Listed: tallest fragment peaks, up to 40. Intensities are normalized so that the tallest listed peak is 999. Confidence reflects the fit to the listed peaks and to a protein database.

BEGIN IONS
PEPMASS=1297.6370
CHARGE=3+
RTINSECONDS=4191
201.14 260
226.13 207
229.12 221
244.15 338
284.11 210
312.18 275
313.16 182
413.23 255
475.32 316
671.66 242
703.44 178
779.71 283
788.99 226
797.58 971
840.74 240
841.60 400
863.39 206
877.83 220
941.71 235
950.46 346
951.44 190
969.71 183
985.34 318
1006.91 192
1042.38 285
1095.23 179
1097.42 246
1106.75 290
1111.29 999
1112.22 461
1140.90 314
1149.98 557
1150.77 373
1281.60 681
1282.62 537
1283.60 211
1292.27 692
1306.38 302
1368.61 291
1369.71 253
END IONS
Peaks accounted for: y2 +PK at 244.15, y5 +SGS at 475.32, y9 at 863.39, y10 +S at 950.46, y11 +F at 1097.42, y13 +PS at 1281.60, y14 +S at 1368.61, y16²⁺ +PQ at 797.58, y20²⁺ at 969.71, y22²⁺ +PW at 1111.29, b2 +EV at 229.12, b6 at 703.44, b14²⁺ at 779.71, b18²⁺ at 1042.38, b21²⁺ +GAS at 1149.98, y2-H2O at 226.13, b3-H2O at 312.18, a2 at 201.14, y10 iso1 at 951.44, y13 iso1 at 1282.62, y14 iso1 at 1369.71
Hits: {"EVTPYIKKPSLVSDLPWEGASPQSPSFSGSEDSGSPK": "90%"}
Elemental formula: C173H264N42O60
Theoretical neutral mass: 3889.8898 Da
Cleavages seen: 14 of 36
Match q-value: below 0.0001
Source protein: Beta-2-syntrophin (Sntb2, Q61235)
Order not fixed by the main ion series: E1-V2, T3-I6, K7-D14, P16-W17, G19-S21, P22-Q23, P25-S26, G29-D32, S33-S35, P36-K37

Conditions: Origin (species): Mus musculus. The enzyme used for digestion was trypsin. Fragmentation by HCD; spectra measured on Orbitrap Fusion. Fragment m/z values are accurate only to about 0.5.